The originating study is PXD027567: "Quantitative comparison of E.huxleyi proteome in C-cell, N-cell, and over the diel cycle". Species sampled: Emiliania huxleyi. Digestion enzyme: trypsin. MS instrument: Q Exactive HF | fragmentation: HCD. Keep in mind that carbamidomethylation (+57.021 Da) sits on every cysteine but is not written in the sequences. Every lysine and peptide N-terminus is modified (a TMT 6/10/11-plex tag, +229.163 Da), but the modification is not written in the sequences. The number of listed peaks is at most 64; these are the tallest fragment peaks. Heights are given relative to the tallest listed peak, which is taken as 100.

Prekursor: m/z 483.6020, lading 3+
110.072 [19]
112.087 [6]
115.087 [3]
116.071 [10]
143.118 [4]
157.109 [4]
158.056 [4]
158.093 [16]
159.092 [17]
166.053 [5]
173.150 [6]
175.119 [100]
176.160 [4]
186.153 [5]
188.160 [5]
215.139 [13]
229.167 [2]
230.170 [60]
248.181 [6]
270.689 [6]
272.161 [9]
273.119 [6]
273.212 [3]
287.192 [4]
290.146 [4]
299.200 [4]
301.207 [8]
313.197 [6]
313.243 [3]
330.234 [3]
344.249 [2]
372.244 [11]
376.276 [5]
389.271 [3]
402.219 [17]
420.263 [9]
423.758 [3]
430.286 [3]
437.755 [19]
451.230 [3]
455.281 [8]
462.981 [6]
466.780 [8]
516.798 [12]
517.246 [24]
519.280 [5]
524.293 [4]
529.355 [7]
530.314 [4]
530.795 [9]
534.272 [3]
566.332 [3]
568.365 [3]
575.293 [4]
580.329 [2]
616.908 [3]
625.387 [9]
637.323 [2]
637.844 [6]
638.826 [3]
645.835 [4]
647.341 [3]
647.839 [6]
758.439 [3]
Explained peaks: 175.119 [y1] | 290.146 [y2] | 575.293 [y4] | 466.780 [y5²⁺] | 524.293 [y6²⁺] | 287.192 [b1] | 402.219 [b2] | 517.246 [b3] | 437.755 [b4²⁺] | 530.795 [b5²⁺] | 580.329 [b6²⁺] | 637.844 [b7²⁺] | 157.109 [y1-H2O] | 158.093 [y1-NH3] | 273.119 [y2-NH3] | 758.439 [DKWV internal] | 112.087 [imm. R-NH3] | 159.092 [imm. W] | 230.170 [whole tag]
Proposed peptide: GDDKWVDR
Match confidence: high, 99%
Formula: C58[13C]8H103N15[15N]2O19
Precursor mass error: +1.1 ppm
Observed mass: 1447.784 Da